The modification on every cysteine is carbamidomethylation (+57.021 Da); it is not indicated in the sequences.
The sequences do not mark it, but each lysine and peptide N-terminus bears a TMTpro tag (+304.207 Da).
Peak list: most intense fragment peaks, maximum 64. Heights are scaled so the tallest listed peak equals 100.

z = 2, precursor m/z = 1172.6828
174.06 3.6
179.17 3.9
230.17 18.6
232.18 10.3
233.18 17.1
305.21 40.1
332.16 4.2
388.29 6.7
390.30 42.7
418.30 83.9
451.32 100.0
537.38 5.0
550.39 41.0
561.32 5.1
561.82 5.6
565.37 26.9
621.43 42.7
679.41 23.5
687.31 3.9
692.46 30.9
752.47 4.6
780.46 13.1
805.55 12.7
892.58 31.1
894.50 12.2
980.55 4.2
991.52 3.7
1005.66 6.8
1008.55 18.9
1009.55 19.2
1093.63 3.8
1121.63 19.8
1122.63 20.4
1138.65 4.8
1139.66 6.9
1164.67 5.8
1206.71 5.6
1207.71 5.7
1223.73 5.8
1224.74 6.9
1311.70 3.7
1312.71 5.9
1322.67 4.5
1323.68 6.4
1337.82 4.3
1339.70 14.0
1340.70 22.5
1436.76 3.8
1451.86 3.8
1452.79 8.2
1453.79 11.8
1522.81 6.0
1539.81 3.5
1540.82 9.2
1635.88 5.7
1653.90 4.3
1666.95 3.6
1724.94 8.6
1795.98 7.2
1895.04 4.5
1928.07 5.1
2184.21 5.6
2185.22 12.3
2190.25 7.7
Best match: IFNTNNLW[+31.9898]ISLAAVK (strong)
Mods: dioxidation on W8
Chemical formula: C96[13C]14H176N22[15N]4O29
Intensity explained: 80%
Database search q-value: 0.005
From protein: UTP--glucose-1-phosphate uridylyltransferase (UGP2, Q16851)
Organism: Homo sapiens
Residues whose order the peaks leave open: none
Interpreted peaks:
451.32 → y1
550.39 → y2
621.43 → y3
692.46 → y4
805.55 → y5
892.58 → y6
1005.66 → y7
1223.73 → y8
418.30 → b1
565.37 → b2
679.41 → b3
780.46 → b4
894.50 → b5
1008.55 → b6
1121.63 → b7
1339.70 → b8
1452.79 → b9
1539.81 → b10
1206.71 → y8-17
991.52 → b6-17
1322.67 → b8-17
1635.88 → b11-17
390.30 → a1
537.38 → a2
752.47 → a4
980.55 → a6
1093.63 → a7
1311.70 → a8
332.16 → internal LW[+31.9898]
305.21 → cleaved tag
1009.55 → b6 iso1
1122.63 → b7 iso1
1207.71 → y8-17 iso1
1224.74 → y8 iso1
1312.71 → a8 iso1
1323.68 → b8-17 iso1
1340.70 → b8 iso1
1453.79 → b9 iso1

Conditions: Sample source (organism): Homo sapiens. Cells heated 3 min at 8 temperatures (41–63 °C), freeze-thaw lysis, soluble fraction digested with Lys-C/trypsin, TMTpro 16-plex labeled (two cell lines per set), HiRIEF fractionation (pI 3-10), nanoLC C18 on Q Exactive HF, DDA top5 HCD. The sample: material: cells; health: childhood B cell precursor acute lymphoblastic leukemia; extract: soluble protein after heat treatment; fraction: 56. For digestion, trypsin was used. Precursors were fragmented using HCD; instrument: Q Exactive HF.